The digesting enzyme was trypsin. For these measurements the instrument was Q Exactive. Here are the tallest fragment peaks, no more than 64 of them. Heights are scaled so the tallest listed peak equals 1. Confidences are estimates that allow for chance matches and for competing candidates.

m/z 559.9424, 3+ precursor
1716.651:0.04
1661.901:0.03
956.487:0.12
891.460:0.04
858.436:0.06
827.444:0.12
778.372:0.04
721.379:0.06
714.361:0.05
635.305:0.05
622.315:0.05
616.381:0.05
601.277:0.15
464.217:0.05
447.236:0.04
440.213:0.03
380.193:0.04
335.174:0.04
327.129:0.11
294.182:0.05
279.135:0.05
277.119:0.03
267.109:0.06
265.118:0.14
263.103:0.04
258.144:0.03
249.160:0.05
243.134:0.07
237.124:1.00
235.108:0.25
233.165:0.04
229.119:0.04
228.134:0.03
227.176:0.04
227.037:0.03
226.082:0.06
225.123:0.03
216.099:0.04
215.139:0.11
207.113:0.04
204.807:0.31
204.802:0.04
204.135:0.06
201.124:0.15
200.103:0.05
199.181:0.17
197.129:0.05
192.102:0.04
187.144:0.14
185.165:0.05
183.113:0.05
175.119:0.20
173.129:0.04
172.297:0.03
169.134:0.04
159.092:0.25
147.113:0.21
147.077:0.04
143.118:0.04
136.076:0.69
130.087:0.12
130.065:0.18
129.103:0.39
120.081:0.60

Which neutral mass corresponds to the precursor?
Taking the proton mass 1.00728 off the m/z and then multiplying by 3 gives 1676.805 Da.

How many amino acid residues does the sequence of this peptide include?
The peptide has 14 residues.

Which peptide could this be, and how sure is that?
{"TYENTLELIHEMGK": "firm, 99%"}

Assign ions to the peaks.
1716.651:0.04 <n/a>
1661.901:0.03 <n/a>
956.487:0.12 <y_8>
891.460:0.04 <n/a>
858.436:0.06 <n/a>
827.444:0.12 <y_7>
778.372:0.04 <n/a>
721.379:0.06 <n/a>
714.361:0.05 <y_6>
635.305:0.05 <n/a>
622.315:0.05 <n/a>
616.381:0.05 <n/a>
601.277:0.15 <y_5>
464.217:0.05 <y_4>
447.236:0.04 <n/a>
440.213:0.03 <n/a>
380.193:0.04 <internal IHE>
335.174:0.04 <y_3>
327.129:0.11 <n/a>
294.182:0.05 <n/a>
279.135:0.05 <n/a>
277.119:0.03 <n/a>
267.109:0.06 <n/a>
265.118:0.14 <b_2>
263.103:0.04 <n/a>
258.144:0.03 <n/a>
249.160:0.05 <n/a>
243.134:0.07 <n/a>
237.124:1.00 <a_2>
235.108:0.25 <n/a>
233.165:0.04 <n/a>
229.119:0.04 <n/a>
228.134:0.03 <n/a>
227.176:0.04 <n/a>
227.037:0.03 <n/a>
226.082:0.06 <n/a>
225.123:0.03 <n/a>
216.099:0.04 <n/a>
215.139:0.11 <n/a>
207.113:0.04 <n/a>
204.807:0.31 <n/a>
204.802:0.04 <n/a>
204.135:0.06 <y_2>
201.124:0.15 <n/a>
200.103:0.05 <n/a>
199.181:0.17 <n/a>
197.129:0.05 <n/a>
192.102:0.04 <n/a>
187.144:0.14 <n/a>
185.165:0.05 <n/a>
183.113:0.05 <n/a>
175.119:0.20 <n/a>
173.129:0.04 <n/a>
172.297:0.03 <n/a>
169.134:0.04 <n/a>
159.092:0.25 <n/a>
147.113:0.21 <y_1>
147.077:0.04 <n/a>
143.118:0.04 <n/a>
136.076:0.69 <imm Y>
130.087:0.12 <y_1-NH3>
130.065:0.18 <n/a>
129.103:0.39 <y_1-H2O>
120.081:0.60 <n/a>